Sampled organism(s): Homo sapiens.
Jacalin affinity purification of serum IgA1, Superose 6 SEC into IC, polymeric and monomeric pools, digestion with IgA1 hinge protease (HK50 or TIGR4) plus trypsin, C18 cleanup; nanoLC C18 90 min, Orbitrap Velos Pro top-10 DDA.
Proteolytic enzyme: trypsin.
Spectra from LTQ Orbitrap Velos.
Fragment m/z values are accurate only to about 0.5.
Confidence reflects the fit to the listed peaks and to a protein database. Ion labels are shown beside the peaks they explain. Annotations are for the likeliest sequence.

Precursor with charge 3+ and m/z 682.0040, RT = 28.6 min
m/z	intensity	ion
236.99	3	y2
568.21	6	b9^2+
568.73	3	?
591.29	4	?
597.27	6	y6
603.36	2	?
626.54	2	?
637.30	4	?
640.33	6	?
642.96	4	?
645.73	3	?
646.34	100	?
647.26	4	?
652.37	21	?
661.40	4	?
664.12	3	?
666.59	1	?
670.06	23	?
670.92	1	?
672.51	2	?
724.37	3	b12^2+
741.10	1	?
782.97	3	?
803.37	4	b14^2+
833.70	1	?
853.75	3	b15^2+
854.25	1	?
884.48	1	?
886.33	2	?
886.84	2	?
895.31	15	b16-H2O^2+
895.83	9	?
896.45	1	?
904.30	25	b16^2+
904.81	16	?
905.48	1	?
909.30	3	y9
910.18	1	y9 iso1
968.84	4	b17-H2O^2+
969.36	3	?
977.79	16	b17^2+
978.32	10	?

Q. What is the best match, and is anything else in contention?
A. YLTWASRQEPSQGTTTFA
Estimated probability: 99%
Could also be: n/a

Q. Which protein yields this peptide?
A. Immunoglobulin heavy constant alpha 1 (IGHA1, P01876), residues 276 to 293.